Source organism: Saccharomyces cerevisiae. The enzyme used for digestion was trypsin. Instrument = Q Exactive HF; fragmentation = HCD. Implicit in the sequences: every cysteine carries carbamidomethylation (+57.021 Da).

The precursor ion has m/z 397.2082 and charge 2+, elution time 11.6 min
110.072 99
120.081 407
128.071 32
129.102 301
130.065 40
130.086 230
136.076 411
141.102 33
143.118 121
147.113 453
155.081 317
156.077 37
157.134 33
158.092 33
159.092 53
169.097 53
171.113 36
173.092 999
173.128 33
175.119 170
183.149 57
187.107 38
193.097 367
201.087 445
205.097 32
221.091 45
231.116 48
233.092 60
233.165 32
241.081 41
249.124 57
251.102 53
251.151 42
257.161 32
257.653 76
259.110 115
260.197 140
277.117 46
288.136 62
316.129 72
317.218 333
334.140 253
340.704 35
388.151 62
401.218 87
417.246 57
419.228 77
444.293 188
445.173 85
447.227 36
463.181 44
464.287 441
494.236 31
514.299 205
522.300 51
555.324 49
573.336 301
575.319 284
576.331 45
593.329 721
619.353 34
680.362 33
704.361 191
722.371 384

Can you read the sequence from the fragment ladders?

The neutral mass is 792.402 Da for the 2+ precursor at m/z 397.2082.

y ladder from the C-terminus, baseline water + proton = 19.018:
y1 147.113: +128.095 = K
y2 260.197: +113.084 = L/I
y3 317.218: +57.021 = G
y4 464.287: +147.069 = F
y5 593.329: +129.042 = E
y6 722.371: +129.042 = E
Step from the last y ion to MH+: 71.04 = A

Matched to AEEFGIK, 792.402 Da calc. Caveat: nothing in these steps tells L from I.

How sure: confident
Assignments: 173.092 a2, 593.329 y5, 147.113 y1, 201.087 b2, 464.287 y4, 120.081 F immonium, 722.371 y6, 317.218 y3, 129.102 y1-18, 575.319 y5-18, 334.140 int. EFG, 130.086 y1-17, 704.361 y6-18, 260.197 y2, 143.118 int. GI-28, 259.110 int. EF-18, 316.129 int. EFG-18, 249.124 int. EF-28, 277.117 int. EF, 463.181 int. EEFG, 171.113 int. GI, 447.227 int. EFGI, 205.097 int. FG